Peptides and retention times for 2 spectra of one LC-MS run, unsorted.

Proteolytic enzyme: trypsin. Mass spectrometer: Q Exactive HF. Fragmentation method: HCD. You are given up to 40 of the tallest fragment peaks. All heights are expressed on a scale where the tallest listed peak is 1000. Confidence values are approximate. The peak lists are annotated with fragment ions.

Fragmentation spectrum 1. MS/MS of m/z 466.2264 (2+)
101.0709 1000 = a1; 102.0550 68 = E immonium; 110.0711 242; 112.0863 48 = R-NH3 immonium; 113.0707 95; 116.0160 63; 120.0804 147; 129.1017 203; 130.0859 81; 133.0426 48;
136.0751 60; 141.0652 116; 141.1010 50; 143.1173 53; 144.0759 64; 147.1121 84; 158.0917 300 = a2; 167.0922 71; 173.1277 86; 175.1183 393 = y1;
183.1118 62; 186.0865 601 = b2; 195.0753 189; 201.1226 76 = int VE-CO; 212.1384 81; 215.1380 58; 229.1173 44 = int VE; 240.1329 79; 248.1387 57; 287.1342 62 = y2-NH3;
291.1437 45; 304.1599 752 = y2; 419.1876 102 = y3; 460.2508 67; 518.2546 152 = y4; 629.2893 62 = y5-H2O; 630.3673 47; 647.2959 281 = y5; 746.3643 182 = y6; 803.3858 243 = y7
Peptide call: (+57.02)-AGVEVDER
Posterior probability: 90%
Retention time: 9.8 min

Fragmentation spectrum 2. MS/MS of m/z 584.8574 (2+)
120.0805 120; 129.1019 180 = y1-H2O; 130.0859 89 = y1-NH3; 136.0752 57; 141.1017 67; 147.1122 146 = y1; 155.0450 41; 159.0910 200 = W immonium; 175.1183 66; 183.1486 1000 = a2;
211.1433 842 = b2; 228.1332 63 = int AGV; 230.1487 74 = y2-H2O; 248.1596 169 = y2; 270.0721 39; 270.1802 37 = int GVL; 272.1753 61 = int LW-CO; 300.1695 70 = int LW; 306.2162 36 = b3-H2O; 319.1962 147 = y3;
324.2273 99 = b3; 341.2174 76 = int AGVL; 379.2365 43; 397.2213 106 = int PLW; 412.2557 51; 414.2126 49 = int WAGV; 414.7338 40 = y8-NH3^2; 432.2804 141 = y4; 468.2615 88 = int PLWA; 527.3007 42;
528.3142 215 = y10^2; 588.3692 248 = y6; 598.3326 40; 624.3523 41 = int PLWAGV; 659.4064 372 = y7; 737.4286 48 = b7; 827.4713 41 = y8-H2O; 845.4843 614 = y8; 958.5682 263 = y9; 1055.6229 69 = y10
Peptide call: LPLWAGVLATK
Posterior probability: 99%
Retention time: 23.5 min